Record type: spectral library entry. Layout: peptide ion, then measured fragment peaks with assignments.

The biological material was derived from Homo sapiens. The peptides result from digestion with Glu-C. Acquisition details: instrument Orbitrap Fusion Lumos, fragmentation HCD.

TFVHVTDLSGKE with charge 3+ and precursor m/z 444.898
101.071; 36
102.055; 35 (Imm-E)
110.072; 92 (Imm-H)
120.081; 51 (Imm-F)
129.103; 542
130.050; 52 (y1-H2O)
136.076; 174
148.061; 93 (y1)
149.045; 120
167.056; 92
178.254; 39
186.124; 61
209.140; 33
221.129; 166 (a2)
225.043; 45
237.135; 94
239.095; 36
240.135; 52
249.160; 49
276.156; 42 (y2)
333.178; 43 (y3)
341.019; 257
352.517; 50
359.029; 999
380.880; 38
384.204; 35
420.210; 80 (y4)
429.090; 85
472.737; 51
493.253; 52 (y9 2+)
514.274; 48
515.282; 60 (y5-H2O)
528.273; 84
570.815; 68
579.324; 40
595.310; 34
648.843; 43
657.356; 45
749.368; 42 (y7)
848.435; 42 (y8)
Probability: 99%